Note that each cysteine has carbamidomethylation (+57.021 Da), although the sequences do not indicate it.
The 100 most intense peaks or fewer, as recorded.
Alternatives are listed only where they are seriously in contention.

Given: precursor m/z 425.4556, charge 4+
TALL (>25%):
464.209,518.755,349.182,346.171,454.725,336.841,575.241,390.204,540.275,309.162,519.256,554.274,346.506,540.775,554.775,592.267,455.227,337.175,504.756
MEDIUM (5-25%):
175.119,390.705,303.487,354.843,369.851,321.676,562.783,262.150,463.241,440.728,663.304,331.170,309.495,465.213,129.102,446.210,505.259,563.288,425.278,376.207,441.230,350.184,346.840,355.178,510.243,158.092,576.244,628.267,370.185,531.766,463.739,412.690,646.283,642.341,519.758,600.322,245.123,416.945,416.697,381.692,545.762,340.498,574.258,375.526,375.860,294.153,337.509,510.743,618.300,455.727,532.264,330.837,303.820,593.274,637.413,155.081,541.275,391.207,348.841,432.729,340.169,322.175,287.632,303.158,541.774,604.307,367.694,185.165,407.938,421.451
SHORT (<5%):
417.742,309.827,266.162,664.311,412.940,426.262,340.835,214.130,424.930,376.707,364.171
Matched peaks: 464.209 y4, 518.755 b9++, 349.182 y3, 346.171 b9+++, 454.725 b8++, 575.241 y5-NH3, 390.204 b7++, 519.256 b9++ isotope, 554.274 b10++, 346.506 b9+++ isotope, 554.775 b10++ isotope, 592.267 y5, 455.227 b8++ isotope, 175.119 y1, 390.705 b7++ isotope, 303.487 b8+++, 369.851 b10+++, 321.676 b6++, 262.150 y2, 663.304 y6, 331.170 y3-H2O, 465.213 y4 isotope, 446.210 b8-NH3++, 350.184 y3 isotope, 346.840 b9+++ 2nd isotope, 510.243 b9-NH3++, 158.092 y1-NH3, 576.244 y5-NH3 isotope, 370.185 b10+++ isotope, 646.283 y6-NH3, 642.341 b6, 519.758 b9++ 2nd isotope, 245.123 y2-NH3, 381.692 b7-NH3++, 545.762 b10-NH3++, 574.258 y5-H2O, 510.743 b9-NH3++ isotope, 618.300 b11++, 455.727 b8++ 2nd isotope, 303.820 b8+++ isotope, 593.274 y5 isotope, 391.207 b7++ 2nd isotope, 322.175 b6++ isotope, 287.632 y5-H2O++, 664.311 y6 isotope, 214.130 b2
Top candidate: GRQGSRHEQAQDSSR (0.99)
Formula: C64H107N29O26; Precursor mass error: -0.5 ppm; Source protein: Filaggrin (FLG, P20930); Protein's organism: Homo sapiens

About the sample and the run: The sample under study is from Homo sapiens. Sample details: material: healthy skin; clinical group: healthy volunteer. For digestion, trypsin was used. Instrument = Q Exactive; fragmentation = HCD.